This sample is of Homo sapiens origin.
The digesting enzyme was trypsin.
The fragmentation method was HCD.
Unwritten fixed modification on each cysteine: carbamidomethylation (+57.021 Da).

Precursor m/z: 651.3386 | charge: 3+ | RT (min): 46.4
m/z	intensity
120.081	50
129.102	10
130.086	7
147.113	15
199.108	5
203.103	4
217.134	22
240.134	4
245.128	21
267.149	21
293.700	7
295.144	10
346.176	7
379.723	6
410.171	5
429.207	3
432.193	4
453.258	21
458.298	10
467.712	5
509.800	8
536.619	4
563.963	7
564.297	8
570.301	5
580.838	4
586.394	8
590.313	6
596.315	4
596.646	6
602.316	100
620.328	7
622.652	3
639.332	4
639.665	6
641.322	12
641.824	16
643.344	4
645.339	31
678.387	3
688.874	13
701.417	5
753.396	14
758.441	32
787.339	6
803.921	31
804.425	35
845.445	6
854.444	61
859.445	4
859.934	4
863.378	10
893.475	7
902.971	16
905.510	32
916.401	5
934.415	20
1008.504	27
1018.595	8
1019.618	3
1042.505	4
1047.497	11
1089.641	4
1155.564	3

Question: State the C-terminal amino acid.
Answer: Lysine (K)

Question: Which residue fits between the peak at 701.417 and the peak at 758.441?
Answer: The separation is 57.024, consistent with glycine (G) at residue mass 57.021.

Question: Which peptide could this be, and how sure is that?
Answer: FPTTESEAALFGDKPTIK
Assignment confidence: 0.99
Close rivals: n/a

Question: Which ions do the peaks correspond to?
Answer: 602.316 y17+++; 854.444 y16++; 120.081 imm F; 804.425 y15++ isotope; 758.441 y7; 905.510 y8; 645.339 precursor-H2O+++; 803.921 y15++; 217.134 a2; 453.258 y8++; 245.128 b2; 934.415 b9; 902.971 y17++; 147.113 y1; 753.396 y14++; 688.874 y13++; 1047.497 b10; 129.102 y1-H2O; 863.378 b8; 458.298 y4; 586.394 y5; 509.800 y9++; 1018.595 y9; 346.176 b3; 293.700 y5++; 130.086 y1-NH3; 379.723 y7++; 845.445 y16-H2O++; 199.108 internal PT; 916.401 b9-H2O; 701.417 y6; 1089.641 y10; 203.103 internal TT; 580.838 y11++